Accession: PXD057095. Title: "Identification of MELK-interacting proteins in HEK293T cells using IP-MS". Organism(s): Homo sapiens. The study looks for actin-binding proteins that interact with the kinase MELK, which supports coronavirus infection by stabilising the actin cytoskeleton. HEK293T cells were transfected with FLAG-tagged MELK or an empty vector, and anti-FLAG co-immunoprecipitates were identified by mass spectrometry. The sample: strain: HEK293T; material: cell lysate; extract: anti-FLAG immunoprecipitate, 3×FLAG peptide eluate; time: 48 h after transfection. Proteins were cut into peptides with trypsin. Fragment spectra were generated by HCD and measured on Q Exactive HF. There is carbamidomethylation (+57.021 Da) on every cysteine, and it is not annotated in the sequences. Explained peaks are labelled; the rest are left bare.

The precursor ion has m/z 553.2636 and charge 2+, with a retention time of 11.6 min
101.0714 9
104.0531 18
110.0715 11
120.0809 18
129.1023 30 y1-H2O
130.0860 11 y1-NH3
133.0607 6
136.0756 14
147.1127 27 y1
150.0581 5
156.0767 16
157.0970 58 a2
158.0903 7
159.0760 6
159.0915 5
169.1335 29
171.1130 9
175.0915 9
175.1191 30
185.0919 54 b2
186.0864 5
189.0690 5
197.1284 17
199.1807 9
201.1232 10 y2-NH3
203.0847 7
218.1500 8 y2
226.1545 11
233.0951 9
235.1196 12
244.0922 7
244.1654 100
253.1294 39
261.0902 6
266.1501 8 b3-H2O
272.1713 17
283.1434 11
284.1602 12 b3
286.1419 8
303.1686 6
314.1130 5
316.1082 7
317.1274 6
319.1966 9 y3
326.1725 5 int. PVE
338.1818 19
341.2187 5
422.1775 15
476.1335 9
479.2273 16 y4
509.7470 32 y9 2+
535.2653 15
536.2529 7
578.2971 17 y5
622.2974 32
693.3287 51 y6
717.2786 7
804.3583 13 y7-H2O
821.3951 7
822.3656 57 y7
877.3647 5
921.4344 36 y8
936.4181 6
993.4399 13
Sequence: SPVEDVCTAK (confidence 99%)
Modified residues: only the fixed ones
Elemental formula: C45H76N12O18S
Theoretical neutral mass: 1104.5121 Da
Explained intensity: 42%
Bonds covered: 9 of 9
Protein match: Antithrombin-III (SERPINC1, P41361)
Location: 35-44
Taxon: Bos taurus
Observed mass: 1104.513 Da